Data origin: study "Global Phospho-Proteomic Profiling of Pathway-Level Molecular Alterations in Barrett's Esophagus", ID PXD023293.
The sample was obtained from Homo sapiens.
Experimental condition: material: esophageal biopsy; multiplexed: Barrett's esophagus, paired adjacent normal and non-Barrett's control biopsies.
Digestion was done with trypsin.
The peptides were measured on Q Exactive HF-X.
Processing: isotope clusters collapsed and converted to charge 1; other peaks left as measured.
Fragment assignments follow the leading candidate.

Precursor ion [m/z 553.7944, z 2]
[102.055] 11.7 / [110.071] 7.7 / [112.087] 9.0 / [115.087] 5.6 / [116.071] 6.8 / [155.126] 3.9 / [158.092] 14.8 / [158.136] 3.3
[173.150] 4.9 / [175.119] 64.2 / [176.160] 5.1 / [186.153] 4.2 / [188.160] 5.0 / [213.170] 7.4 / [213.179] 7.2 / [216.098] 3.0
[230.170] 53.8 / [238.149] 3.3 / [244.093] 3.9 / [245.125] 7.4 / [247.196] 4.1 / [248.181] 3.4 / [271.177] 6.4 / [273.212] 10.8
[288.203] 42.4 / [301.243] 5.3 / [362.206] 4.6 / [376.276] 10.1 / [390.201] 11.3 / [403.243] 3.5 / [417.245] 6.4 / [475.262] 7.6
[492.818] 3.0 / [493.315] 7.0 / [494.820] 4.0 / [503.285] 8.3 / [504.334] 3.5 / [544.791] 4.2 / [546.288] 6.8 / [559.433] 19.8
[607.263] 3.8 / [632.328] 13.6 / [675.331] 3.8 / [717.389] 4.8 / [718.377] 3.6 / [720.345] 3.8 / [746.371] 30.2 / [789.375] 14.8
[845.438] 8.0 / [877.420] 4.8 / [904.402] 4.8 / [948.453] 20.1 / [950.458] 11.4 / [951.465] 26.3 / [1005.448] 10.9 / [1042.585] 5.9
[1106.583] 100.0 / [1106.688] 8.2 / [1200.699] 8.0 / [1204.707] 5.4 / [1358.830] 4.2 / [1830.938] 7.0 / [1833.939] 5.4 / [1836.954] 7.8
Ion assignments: y1+ +R 175.12; y4+ +NVS 475.26; y6+ +IE 717.39; b1+ +[TMT6plex]-C[Carbamidomethyl] 390.20; b2+ +I 503.29; b3+ +E 632.33; b4+ +N 746.37; b5+ +V 845.44; y1-NH3+ 158.09; y2-NH3+ 245.13; a1+ 362.21; a4+ 718.38; prec-H2O++ 544.79; prec+ 1106.58; Imm-E 102.06; Imm-R-NH3 112.09; cleaved tag 230.17
Matches: {"[TMT6plex]-C[Carbamidomethyl]IENVSR": "strong, 95%"}
Formula: C42[13C]4H80N13[15N]O15S
Theoretical neutral mass: 1105.5753 Da
Precursor error: -0.9 ppm
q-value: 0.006
Neutral mass: 1105.574 Da
Order taken from the database: none